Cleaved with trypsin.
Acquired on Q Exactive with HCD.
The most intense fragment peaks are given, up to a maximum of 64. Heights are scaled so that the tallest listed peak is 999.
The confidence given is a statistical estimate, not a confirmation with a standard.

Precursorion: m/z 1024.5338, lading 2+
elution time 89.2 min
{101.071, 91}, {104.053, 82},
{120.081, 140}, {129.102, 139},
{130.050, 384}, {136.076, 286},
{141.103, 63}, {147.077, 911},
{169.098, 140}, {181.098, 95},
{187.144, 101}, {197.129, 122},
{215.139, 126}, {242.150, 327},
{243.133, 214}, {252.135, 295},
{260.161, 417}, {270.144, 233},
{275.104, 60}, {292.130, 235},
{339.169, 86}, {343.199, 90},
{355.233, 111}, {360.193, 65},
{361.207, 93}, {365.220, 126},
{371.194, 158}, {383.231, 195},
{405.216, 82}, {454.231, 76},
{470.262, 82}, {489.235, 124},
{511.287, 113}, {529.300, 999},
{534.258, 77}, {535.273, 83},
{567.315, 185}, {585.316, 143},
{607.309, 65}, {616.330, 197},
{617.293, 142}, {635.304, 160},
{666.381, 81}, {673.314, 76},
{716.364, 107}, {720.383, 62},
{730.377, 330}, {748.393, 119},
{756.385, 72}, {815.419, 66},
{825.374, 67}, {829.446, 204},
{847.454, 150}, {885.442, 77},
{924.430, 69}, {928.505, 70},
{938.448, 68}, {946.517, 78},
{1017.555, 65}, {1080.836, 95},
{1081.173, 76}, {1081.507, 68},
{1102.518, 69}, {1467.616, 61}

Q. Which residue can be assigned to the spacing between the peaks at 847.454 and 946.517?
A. Subtraction gives 99.063, which matches the residue mass of valine (V) (99.068).

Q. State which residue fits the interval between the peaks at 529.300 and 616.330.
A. The interval measures 87.030 and matches serine (S), residue mass 87.032.

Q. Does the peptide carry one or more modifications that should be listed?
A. None.

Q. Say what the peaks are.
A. 147.077 [y(1) +Q], 260.161 [y(2) +L], 361.207 [y(3) +T], 529.300 [y(5) +PA], 616.330 [y(6) +S], 730.377 [y(7) +N], 1102.518 [y(11)], 242.150 [b(3) +GAL], 371.194 [b(4) +E], 534.258 [b(5) +Y], 635.304 [b(6) +T], 748.393 [b(7) +I], 847.454 [b(8) +V], 946.517 [b(9) +V], 1017.555 [b(10) +A], 130.050 [y(1)-NH3], 243.133 [y(2)-NH3], 343.199 [y(3)-H2O], 511.287 [y(5)-H2O], 885.442 [y(9)-NH3], 617.293 [b(6)-H2O], 829.446 [b(8)-H2O], 928.505 [b(9)-H2O], 101.071 [a(2)], 607.309 [a(6)], 141.103 [int. PA-CO], 169.098 [int. PA], 187.144 [int. TI-CO], 197.129 [int. TI-H2O], 215.139 [int. TI], 252.135 [int. PAT-H2O], 270.144 [int. PAT], 383.231 [int. PATL], 136.076 [Imm-Y]

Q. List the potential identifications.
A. GALEYTIVVAETANSPATLQ
Reliability: 99%
Other contenders: none

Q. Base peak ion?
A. At m/z 529.300 the ion is y(5), which denotes the last 5 residues (PATLQ), charge 1+.

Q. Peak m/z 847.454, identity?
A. m/z 847.454 is assigned as b(8), that is, the first 8 residues (GALEYTIV), charge 1+.

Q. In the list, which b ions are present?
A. b3, b4, b5, b6, b7, b8, b9 and b10.

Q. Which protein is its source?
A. ATP synthase subunit alpha, chloroplastic (atpA, P06283), residues 217 to 236 (not unique: other genes encoding it, 1).